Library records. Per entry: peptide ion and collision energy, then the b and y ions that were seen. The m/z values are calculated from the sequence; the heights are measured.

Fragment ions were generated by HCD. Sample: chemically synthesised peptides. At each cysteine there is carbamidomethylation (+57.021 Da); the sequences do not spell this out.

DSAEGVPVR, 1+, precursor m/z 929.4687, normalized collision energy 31
175.12 220 "y1"; 371.24 210 "y3"; 403.15 30 "b4"; 460.17 150 "b5"; 470.31 30 "y4";
527.33 569 "y5"; 559.24 90 "b6"; 727.41 30 "y7"; 814.44 999 "y8"

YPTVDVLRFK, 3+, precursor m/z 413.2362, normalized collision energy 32
147.11 60 "y1"; 261.12 50 "b2"; 282.19 20 "y4++"; 294.18 50 "y2"; 331.72 130 "y5++";
362.17 20 "b3"; 389.23 80 "y6++"; 438.77 150 "y7++"; 450.28 150 "y3"; 489.29 240 "y8++";
537.82 210 "y9++"; 563.37 390 "y4"; 576.27 30 "b5"; 662.43 390 "y5"; 777.46 999 "y6";
876.53 390 "y7"; 977.58 360 "y8"

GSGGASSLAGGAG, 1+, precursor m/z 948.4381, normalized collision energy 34
145.06 111 "b2"; 147.08 233 "y2"; 202.08 278 "b3"; 204.10 211 "y3"; 259.10 300 "b4";
261.12 455 "y4"; 330.14 999 "b5"; 332.16 544 "y5"; 417.17 422 "b6"; 445.24 500 "y6";
504.20 344 "b7"; 532.27 166 "y7"; 617.29 300 "b8"; 619.30 44 "y8"; 688.33 166 "b9";
745.35 55 "b10"; 802.37 78 "b11"; 804.38 22 "y11"; 873.41 44 "b12"

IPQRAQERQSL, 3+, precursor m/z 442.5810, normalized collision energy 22
211.14 10 "b2"; 558.30 130 "y9++"; 597.82 20 "b10++"; 606.83 999 "y10++"